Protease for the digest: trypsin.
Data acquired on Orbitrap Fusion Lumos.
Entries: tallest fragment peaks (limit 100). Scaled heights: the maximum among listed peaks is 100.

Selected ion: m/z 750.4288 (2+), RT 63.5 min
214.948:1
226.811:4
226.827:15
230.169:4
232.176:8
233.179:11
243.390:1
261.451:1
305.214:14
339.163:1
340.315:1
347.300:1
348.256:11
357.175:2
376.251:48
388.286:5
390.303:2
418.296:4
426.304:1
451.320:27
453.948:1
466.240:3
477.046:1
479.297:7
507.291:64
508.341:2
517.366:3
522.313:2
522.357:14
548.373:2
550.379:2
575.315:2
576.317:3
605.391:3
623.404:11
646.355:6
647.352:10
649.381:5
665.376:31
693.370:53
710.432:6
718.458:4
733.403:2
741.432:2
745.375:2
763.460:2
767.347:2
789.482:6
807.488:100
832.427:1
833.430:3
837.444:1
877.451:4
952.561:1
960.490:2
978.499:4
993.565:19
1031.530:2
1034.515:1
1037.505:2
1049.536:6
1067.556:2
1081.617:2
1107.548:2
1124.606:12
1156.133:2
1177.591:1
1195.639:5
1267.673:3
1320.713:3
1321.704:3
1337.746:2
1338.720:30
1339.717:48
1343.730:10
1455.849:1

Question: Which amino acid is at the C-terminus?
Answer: That is lysine (K).

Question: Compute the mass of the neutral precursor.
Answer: A neutral mass of 1498.843 Da follows from (m/z − 1.00728) × 2.

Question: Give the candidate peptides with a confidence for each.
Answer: [TMTpro]-AMWPSTAK[TMTpro]
Confidence: 99%

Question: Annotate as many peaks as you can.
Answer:
807.488	y5
507.291	b2
693.370	b3
376.251	b1
665.376	a3
451.320	y1
993.565	y6
522.357	y2
305.214	whole tag
1124.606	y7
348.256	a1
623.404	y3
479.297	a2
710.432	y4
1049.536	b7
789.482	y5-H2O
877.451	b5
978.499	b6
605.391	y3-H2O
1031.530	b7-H2O
960.490	b6-H2O
357.175	PSTA internal
Another precursor seems to contribute: [TMTpro]-AIEDWDQYR/2 at m/z 750.38, with y3 466.240, b4 733.403, y5 767.347, b6 1034.515